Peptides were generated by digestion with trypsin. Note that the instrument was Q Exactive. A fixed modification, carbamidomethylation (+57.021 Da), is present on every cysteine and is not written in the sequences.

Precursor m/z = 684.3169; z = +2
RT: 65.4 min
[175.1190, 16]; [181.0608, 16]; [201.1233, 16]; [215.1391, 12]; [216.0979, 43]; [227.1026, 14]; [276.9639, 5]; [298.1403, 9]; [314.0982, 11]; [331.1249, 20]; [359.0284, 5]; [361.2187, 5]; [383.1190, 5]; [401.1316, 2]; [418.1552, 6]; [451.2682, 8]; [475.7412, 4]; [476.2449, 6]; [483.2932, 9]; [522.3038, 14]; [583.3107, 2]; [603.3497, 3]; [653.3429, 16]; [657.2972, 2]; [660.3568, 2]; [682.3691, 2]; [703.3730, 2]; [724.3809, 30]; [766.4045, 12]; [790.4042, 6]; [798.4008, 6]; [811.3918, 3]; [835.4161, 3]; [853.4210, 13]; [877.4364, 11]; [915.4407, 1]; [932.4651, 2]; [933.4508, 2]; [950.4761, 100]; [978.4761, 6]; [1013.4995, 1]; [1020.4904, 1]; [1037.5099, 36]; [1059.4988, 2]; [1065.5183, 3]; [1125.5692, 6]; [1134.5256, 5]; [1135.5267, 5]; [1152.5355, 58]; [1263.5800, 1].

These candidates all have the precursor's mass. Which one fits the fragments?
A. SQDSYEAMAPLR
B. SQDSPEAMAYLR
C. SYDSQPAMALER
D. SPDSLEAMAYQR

Candidate B: SQDSPEAMAYLR.

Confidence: very high, 99%
Fragment assignments: 950.4761 is y8 | 1152.5355 is y10 | 216.0979 is b2 | 1037.5099 is y9 | 724.3809 is y6 | 331.1249 is b3 | 653.3429 is y5 | 175.1190 is y1 | 522.3038 is y4 | 227.1026 is int. PE | 853.4210 is y7 | 314.0982 is b3-NH3 | 298.1403 is int. PEA | 451.2682 is y3 | 418.1552 is b4 | 1135.5267 is y10-H2O 13C | 1134.5256 is y10-H2O | 475.7412 is y8^2 | 835.4161 is y7-H2O | 933.4508 is y8-NH3 | 401.1316 is b4-NH3 | 932.4651 is y8-H2O | 1020.4904 is y9-NH3